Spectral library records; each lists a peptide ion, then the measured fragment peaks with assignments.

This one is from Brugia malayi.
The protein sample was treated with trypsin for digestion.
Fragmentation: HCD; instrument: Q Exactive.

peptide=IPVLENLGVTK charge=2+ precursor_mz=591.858
1069.6229/10 = y(10); 1015.5034/17; 1014.4998/16; 972.5677/27 = y(9); 899.4749/17; 873.5004/56 = y(8)
760.4191/21 = y(7); 752.4061/26; 653.3383/48; 631.3753/12 = y(6); 556.2803/12; 537.3122/27
535.3143/74 = y(10)(2+); 517.3332/9 = y(5); 506.2706/24; 404.2495/19 = y(4); 403.1977/12; 369.1410/8
360.1541/18; 357.1753/15 = internal LEN; 343.2068/10; 321.1543/12; 310.2116/24 = b(3); 285.1548/10 = internal NLG
284.1228/25; 283.1426/10; 272.1708/16; 263.1013/20; 258.1440/10 = internal GVT; 255.1441/29
248.1593/22 = y(2); 247.1431/10; 244.0916/11; 243.1328/16; 235.1069/21; 230.1489/11 = y(2)-H2O
228.1334/15; 226.0820/16; 219.1484/15; 213.0862/70; 212.1386/9; 211.1434/26 = b(2)
201.1223/11; 200.1387/15; 197.1279/54; 185.1643/9; 185.0916/16; 184.0727/13
183.1488/25 = a(2); 175.1184/25; 169.1329/100; 169.0967/15; 158.0918/15; 147.1122/24 = y(1)
143.1173/12; 141.1017/32; 136.0752/41; 133.0427/9; 130.0859/19 = y(1)-NH3; 129.1019/35 = y(1)-H2O
127.0863/9; 120.0806/86; 115.0866/12; 110.0712/32
Conf.: 99%

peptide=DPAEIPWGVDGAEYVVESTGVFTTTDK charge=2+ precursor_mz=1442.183
2359.1213/9; 2358.0815/7 = y(22); 1803.8627/5 = y(17); 1383.6857/6 = y(13); 1285.6165/4; 1284.6289/8 = y(12)
1236.6003/9 = y(23)(2+) iso1; 1236.0963/4 = y(23)(2+); 1185.5641/8 = y(11); 1180.0566/40 = y(22)(2+) iso1; 1179.5587/21 = y(22)(2+); 1057.5170/6 = y(10) iso1
1056.5177/6 = y(10); 969.4838/4 = y(9); 868.4402/7 = y(8); 712.3481/19 = y(6); 565.2808/9 = y(5); 555.2557/14 = internal PWGVD
526.2491/43 = b(5); 498.2549/10 = a(5); 464.2332/10 = y(4); 441.1759/5; 440.2285/8 = internal PWGV; 413.1646/100 = b(4)
412.2324/9; 411.2230/5 = internal PAEI; 395.1531/8 = b(4)-H2O; 385.1703/18 = a(4); 363.1869/7 = y(3); 352.1855/4
341.1597/22 = internal PWG; 298.1382/29 = internal PAE; 284.1388/19 = internal PW; 284.1236/71 = b(3); 266.1124/35 = b(3)-H2O; 262.1384/10 = y(2)
256.1433/21 = internal PW-CO; 244.1079/4 = internal WG; 244.0930/6 = internal DGA; 226.1182/4; 224.1021/11; 213.0861/41 = b(2)
212.1026/7; 204.0865/4; 201.0862/10 = internal AE; 197.1278/6; 196.0602/7; 195.0757/4 = b(2)-H2O
185.0913/28 = a(2); 171.0760/6; 169.0964/26 = internal PA; 167.0812/7; 159.0910/13 = imm. W; 147.1126/8 = y(1)
144.0653/4; 141.1015/12 = internal PA-CO; 138.0544/5; 136.0754/6 = imm. Y; 130.0860/6 = y(1)-NH3; 130.0650/8
129.1018/11 = y(1)-H2O; 126.0548/5; 125.0706/21; 120.0805/12 = imm. F
Conf.: 99%

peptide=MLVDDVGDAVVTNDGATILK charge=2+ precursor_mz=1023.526
1374.7249/25 = y(14) iso1; 1373.7246/24 = y(14); 1349.5999/13; 1348.6039/12; 1201.6705/12 = y(12); 1185.5385/11
1130.6444/15 = y(11); 1114.5062/11; 1031.5709/36 = y(10); 1014.9704/25; 1014.4614/15; 951.4425/16
932.5056/28 = y(9); 916.4036/8 = b(9); 831.4562/10 = y(8); 765.3634/13; 681.3184/22; 678.3293/8
673.3188/8 = b(6); 602.3837/18 = y(6); 582.2495/15; 574.2533/18 = b(5); 556.2421/10 = b(5)-H2O; 474.3274/11 = y(4)
462.2548/12; 459.2250/10 = b(4); 424.1448/9; 343.1602/9 = internal VGDA; 339.1656/10; 330.1285/36 = internal VDD
327.1295/8; 301.1138/13; 299.1714/9; 298.1383/9; 282.1439/18; 276.1545/9
272.1231/8 = internal DVG; 260.1960/23 = y(2); 258.1444/14; 254.1487/16; 245.1311/61 = b(2); 244.0918/17 = internal GDA
240.1334/9; 217.1364/100 = a(2); 215.1024/15 = internal VD; 213.1592/8 = internal LV; 199.0705/9; 187.1071/17 = internal VD-CO
187.0708/24 = internal DA; 186.1232/8; 186.0871/16; 185.1641/11 = internal LV-CO; 172.1151/31; 171.1124/8 = internal AV
169.0969/17; 169.0603/8; 168.0764/14; 159.0912/22; 147.1125/17 = y(1); 141.0654/10
136.0753/26; 130.0860/10 = y(1)-NH3; 129.1021/19 = y(1)-H2O; 104.0529/21 = imm. M
Conf.: 99%

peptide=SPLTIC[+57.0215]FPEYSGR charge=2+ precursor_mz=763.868
1229.5599/18 = y(10); 1128.5131/21 = y(9); 1094.5374/11; 1015.4282/44 = y(8); 988.5206/7; 981.4490/23
855.3980/19 = y(7); 803.4383/7; 708.3296/33 = y(6); 690.3549/6; 652.2916/14; 537.2668/6
494.2956/11 = b(5)-H2O; 482.2344/11 = y(4); 433.2433/10; 422.2391/5; 405.2487/9; 399.2227/14 = b(4)
381.2125/30 = b(4)-H2O; 334.1756/6; 330.1401/5; 320.1596/23; 319.1716/5 = y(3); 312.1907/6 = internal PLT
301.1862/30; 298.1753/15 = b(3); 294.1804/16 = internal PLT-H2O; 280.1647/18 = b(3)-H2O; 280.1113/10; 276.1796/12
258.1441/7; 243.1084/8; 230.0765/12; 228.1339/9; 227.1021/21 = internal PE; 225.1591/6
221.0915/5; 217.0813/8; 215.1386/11 = internal LT; 213.0866/6; 211.1436/11 = internal PL; 204.1336/11
202.0819/5; 199.1803/5; 199.1073/13 = internal PE-CO; 199.0710/5; 197.1281/8 = internal LT-H2O; 193.0968/7
187.1436/13 = internal LT-CO; 186.0869/13; 185.0917/30 = b(2); 183.1488/13 = internal PL-CO; 183.1126/6; 175.1184/12 = y(1)
158.0921/10 = y(1)-NH3; 157.0969/45 = a(2); 147.1125/12; 145.0606/5 = internal SG; 136.0755/100 = imm. Y; 133.0428/8 = imm. C(cam)
130.0862/8; 129.1021/17; 120.0807/38 = imm. F; 101.0711/8
Conf.: 99%